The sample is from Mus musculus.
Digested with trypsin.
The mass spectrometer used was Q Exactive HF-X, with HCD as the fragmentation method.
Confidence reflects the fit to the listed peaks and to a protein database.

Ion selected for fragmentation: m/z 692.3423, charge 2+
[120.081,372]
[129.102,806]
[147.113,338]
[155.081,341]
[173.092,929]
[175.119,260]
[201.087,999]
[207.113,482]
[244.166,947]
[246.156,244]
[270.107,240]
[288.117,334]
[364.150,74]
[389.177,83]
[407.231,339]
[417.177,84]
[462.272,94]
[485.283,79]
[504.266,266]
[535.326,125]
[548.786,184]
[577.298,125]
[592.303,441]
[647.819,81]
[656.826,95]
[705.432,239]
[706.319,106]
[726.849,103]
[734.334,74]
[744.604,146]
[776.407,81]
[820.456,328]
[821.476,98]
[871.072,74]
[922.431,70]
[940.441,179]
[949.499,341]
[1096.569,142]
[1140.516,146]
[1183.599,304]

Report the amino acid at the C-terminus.
Lysine (K).

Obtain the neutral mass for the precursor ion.
Multiplying (m/z − 1.00728) by 2 gives a neutral mass of 1382.670 Da.

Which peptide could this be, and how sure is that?
* AESFEDGLKYPK (99%)

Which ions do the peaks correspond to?
120.081 (imm F), 129.102 (y1-H2O), 147.113 (y1), 173.092 (a2), 201.087 (b2), 244.166 (y2), 270.107 (b3-H2O), 288.117 (b3), 364.150 (ESF internal), 407.231 (y3), 417.177 (b4-H2O), 462.272 (GLKY internal), 535.326 (y4), 548.786 (y9^2+), 592.303 (y10^2+), 647.819 (y11-H2O^2+), 656.826 (y11^2+), 705.432 (y6), 820.456 (y7), 949.499 (y8), 1096.569 (y9), 1140.516 (b10), 1183.599 (y10)

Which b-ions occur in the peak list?
b2, b3 and b10.

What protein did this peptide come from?
Nuclear receptor corepressor 1 (Ncor1, Q60974), residues 1316 to 1327.

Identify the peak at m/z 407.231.
mz=407.231; ion=y3; description=the last 3 residues (YPK), charge 1+

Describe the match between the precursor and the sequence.
m/z calculated: 692.3432. Resulting error: -1.3 ppm.